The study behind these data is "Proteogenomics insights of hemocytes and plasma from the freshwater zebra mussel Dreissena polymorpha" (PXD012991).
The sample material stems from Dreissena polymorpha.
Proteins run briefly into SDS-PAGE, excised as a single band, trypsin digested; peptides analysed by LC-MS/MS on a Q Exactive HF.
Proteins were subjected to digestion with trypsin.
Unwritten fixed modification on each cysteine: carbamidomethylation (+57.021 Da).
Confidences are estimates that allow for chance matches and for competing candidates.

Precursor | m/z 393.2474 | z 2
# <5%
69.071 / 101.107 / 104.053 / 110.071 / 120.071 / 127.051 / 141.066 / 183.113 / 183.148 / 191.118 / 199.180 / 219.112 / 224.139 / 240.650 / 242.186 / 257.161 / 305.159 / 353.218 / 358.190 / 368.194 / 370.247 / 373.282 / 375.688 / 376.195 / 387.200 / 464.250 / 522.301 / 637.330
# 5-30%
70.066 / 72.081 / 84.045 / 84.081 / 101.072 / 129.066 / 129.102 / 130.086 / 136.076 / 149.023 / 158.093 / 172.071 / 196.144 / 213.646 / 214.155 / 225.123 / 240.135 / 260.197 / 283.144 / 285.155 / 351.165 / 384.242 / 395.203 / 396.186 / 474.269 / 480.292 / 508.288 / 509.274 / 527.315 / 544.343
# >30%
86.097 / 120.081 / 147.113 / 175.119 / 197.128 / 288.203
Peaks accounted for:
147.113 y1
260.197 y2
373.282 y3
544.343 y5
129.102 y1-H2O
130.086 y1-NH3
242.186 y2-H2O
527.315 y5-NH3
224.139 b2-H2O
225.123 b2-NH3
395.203 b4-H2O
396.186 b4-NH3
508.288 b5-H2O
509.274 b5-NH3
101.072 a1
214.155 a2
384.242 precursor-H2O++
172.071 internal GN
285.155 internal LGN
84.045 Q-NH3 immonium
84.081 K-NH3 immonium
86.097 L/I immonium
101.107 K immonium
First choice: QLGNILK (confidence 95%)
Elemental formula: C35H64N10O10
Theoretical neutral mass: 784.4807 Da
Precursor mass error: -0.6 ppm
Explained intensity: 56%
Cleavages seen: 4 of 6
Protein match: Exportin-1 (DPMN_071396, A0A9D4BW74)
Residues: 680-686
Species: Dreissena polymorpha
Measured neutral mass: 784.480 Da
Residues whose order the peaks leave open: Q1-L2, G3-N4